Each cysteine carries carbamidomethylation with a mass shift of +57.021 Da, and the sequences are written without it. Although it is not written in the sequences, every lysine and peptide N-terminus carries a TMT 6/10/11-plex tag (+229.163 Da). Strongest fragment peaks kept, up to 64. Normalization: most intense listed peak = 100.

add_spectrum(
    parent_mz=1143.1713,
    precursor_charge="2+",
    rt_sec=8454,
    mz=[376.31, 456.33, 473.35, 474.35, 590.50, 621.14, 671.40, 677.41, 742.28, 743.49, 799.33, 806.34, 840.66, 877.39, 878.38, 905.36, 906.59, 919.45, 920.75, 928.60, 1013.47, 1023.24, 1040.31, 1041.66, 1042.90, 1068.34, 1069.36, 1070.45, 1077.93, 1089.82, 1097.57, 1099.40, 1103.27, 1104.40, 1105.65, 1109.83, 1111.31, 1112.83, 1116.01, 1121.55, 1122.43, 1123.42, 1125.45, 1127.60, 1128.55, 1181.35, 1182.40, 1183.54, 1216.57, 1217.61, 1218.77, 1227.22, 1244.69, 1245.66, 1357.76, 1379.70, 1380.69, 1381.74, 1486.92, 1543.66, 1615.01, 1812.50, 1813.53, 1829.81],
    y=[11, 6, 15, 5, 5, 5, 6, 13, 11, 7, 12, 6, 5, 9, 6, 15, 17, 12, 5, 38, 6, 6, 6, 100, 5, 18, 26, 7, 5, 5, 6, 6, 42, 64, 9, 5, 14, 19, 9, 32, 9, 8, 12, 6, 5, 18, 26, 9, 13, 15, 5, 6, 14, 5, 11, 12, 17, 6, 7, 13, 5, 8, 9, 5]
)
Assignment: LLSQQELVPELESTIK (very high, 99%)
Mass error: -0.7 ppm; Backbone bonds with an ion: 10 of 15; Protein's organism: Mus musculus; Observed mass: 2284.328 Da; Residues whose order the peaks leave open: L1-L2, S3-Q4, V8-E10, T14-I15
Peak identities: y1 at 376.31; b2 at 456.33; y3 at 590.50; b4 at 671.40; y4 at 677.41; b5 at 799.33; y5 at 806.34; y14-H2O++ at 906.59; y6 at 919.45; b6 at 928.60; a7 at 1013.47; b7 at 1041.66; y8-H2O at 1127.60; y9 at 1244.69; y9 M+1 at 1245.66; y10 at 1357.76; y11 at 1486.92; y12 at 1615.01; y14 at 1829.81

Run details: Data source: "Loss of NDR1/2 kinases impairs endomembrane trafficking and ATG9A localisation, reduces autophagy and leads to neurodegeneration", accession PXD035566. The sample material stems from Mus musculus. Sample details: strain: C57BL/6J background; material: hippocampus; time: postnatal day 20; extract: total proteome (phospho-enrichment flow-through), high-pH reversed-phase fraction; tmt mix: 5 control and 5 Ndr1/2 double knockout hippocampi; fraction: high-pH fraction 4. The enzyme used for digestion was trypsin. Tandem mass spectra were obtained on Orbitrap Eclipse by means of CID fragmentation. Low-resolution MS/MS; allow 0.5 m/z on fragment masses.